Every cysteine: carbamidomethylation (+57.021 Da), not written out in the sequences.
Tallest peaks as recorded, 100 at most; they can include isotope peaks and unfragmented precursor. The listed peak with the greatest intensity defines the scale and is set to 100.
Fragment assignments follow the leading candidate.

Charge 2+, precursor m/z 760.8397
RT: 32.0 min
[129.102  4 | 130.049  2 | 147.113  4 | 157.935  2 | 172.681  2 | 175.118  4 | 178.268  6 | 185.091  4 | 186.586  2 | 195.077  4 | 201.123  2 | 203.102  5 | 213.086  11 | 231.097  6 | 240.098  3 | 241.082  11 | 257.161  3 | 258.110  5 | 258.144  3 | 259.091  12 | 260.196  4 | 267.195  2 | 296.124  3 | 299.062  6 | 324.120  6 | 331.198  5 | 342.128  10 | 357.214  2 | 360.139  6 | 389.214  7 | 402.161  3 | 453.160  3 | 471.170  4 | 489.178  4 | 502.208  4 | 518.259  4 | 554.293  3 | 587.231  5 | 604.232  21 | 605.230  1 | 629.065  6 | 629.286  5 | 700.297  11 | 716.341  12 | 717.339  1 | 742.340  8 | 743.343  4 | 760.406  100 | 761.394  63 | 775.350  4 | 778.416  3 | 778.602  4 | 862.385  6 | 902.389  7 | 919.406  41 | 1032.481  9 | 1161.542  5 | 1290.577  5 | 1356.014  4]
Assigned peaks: 129.102 is y1-H2O, 147.113 is y1, 203.102 is a2, 213.086 is b2-H2O, 231.097 is b2, 240.098 is int(EQ-H2O), 241.082 is int(EE-H2O), 257.161 is y2-H2O, 258.110 is int(EQ), 258.144 is y2-NH3, 259.091 is int(EE), 342.128 is b3-H2O, 360.139 is b3, 389.214 is y3, 402.161 is int(GSEQ), 471.170 is b4-H2O, 489.178 is b4, 518.259 is y4, 629.286 is y5-NH3, 775.350 is y6, 862.385 is y7, 902.389 is y8-NH3, 919.406 is y8, 1032.481 is y9, 1161.542 is y10, 1290.577 is y11
Suggested sequence: ETEELGSEQENQK
Conf.: very strong
Calculated monoisotopic mass: 1519.6638 Da
Mass error: +0.7 ppm
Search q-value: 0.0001
Order not shown by the fragments: E1-T2, E8-Q9, N11-Q12

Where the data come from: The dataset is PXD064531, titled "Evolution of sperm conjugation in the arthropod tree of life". The peptides result from digestion with trypsin. The measurements were made on Orbitrap Fusion Lumos.